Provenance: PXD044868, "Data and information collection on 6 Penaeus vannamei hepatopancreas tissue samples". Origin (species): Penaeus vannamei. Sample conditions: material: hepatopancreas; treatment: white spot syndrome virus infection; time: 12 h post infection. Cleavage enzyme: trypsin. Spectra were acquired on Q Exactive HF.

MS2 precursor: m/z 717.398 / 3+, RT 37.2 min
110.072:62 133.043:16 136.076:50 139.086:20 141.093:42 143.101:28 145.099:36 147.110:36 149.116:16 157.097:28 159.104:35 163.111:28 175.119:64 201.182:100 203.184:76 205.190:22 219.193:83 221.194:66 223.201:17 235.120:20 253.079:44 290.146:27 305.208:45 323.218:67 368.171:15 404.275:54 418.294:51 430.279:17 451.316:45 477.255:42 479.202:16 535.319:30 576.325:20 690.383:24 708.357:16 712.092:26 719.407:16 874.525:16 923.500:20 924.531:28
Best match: unknown